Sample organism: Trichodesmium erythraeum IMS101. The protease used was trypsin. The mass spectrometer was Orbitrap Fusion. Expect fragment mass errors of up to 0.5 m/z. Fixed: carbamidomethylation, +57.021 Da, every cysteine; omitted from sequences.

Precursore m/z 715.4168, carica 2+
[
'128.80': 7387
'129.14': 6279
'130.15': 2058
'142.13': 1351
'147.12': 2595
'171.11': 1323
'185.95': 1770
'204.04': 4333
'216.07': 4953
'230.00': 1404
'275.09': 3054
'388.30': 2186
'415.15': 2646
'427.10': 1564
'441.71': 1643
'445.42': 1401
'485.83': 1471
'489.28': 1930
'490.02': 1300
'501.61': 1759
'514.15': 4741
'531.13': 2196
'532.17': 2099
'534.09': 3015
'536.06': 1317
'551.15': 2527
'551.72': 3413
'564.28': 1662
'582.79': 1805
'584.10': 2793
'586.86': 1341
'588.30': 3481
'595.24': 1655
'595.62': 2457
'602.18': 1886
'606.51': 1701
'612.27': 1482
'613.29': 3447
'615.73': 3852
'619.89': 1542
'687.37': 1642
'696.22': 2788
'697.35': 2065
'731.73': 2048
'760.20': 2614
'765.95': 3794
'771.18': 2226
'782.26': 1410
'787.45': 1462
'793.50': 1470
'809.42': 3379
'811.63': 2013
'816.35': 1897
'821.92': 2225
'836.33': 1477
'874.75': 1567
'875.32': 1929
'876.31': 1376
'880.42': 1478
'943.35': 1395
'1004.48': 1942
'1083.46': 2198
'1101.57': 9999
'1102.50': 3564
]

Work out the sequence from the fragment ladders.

The precursor sits at m/z 715.4168 with charge 2+, so the neutral mass is 1428.819 Da.

The y ions, taken from the C-terminus, build up from water plus a proton (19.018):
y1 147.12: +128.10 = K/Q
y2 204.04: +56.92 = G
y3 275.09: +71.05 = A
y4 388.30: +113.21 = L/I
y5 489.28: +100.98 = T
y6 588.30: +99.02 = V
y7 687.37: +99.07 = V
y8 816.35: +128.98 = E
y10 1004.48: +188.13 = perhaps G + M, or S + T (order unknown)
y11 1101.57: +97.09 = P
From the last y ion up to MH+: 328.26 = an unresolved gap

Combined: <328.26>P<188.13>EVVTLAG(K/Q). These steps give only the mass of each gap. L = Leu or Ile.

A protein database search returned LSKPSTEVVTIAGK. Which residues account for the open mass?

- LSK: calculated 328.211, observed 328.26
- ST: calculated 188.080, observed 188.13
Its calculated mass is 1428.819 Da, and the precursor gives 1428.819.

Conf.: confident
Fragment annotation:
y1 147.12
y2 204.04
y3 275.09
y4 388.30
y5 489.28
y11^2+ 551.72
y6 588.30
y12^2+ 615.73
y7 687.37
y8 816.35
y10 1004.48
y11 1101.57
y11 isotope 1102.50